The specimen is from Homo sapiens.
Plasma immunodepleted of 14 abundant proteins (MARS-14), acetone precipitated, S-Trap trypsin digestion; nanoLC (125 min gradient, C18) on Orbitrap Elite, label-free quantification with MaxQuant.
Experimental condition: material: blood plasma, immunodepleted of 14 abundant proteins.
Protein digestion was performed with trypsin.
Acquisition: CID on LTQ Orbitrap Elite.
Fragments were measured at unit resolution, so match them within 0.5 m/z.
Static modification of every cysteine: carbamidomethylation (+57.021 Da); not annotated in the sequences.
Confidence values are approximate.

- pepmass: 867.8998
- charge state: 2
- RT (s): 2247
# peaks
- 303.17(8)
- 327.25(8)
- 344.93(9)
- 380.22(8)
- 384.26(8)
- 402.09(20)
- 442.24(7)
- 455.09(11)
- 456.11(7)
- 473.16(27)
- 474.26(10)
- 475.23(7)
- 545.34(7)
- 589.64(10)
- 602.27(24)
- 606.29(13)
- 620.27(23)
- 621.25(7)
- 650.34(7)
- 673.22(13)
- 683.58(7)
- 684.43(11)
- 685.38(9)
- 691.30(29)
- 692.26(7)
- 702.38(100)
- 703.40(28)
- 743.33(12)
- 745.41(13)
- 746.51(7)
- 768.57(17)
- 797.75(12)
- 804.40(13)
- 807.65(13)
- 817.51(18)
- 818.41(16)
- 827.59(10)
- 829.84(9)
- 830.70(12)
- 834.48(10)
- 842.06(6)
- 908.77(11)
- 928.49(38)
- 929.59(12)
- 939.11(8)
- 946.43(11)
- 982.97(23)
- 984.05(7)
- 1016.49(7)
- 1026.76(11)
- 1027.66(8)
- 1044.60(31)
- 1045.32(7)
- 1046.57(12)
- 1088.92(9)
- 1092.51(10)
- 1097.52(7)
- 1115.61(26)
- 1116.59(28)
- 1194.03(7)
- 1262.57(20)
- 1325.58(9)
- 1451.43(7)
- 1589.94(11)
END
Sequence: (fo)-GDSGGAFAVQDPNDKTK
Match probability: 20%
Close rivals: GDS(fo)GGAFAVQDPNDKTK - 15%
Measured neutral mass: 1733.785 Da
What each peak is under the best match: y6 702.38, y8-17 928.49, y9 1044.60, b8 691.30, y6 isotope 703.40, b6 473.16, y10 1115.61, b7-18 602.27, b7 620.27, b5 402.09, y11 1262.57, y7 817.51, b8-18 673.22, y8-17 isotope 929.59, b6-18 455.09, y6-18 684.43, b5-18 384.26, b4-18 327.25, b7 isotope 621.25, b8 isotope 692.26, y10-18 1097.52, b11-17 1016.49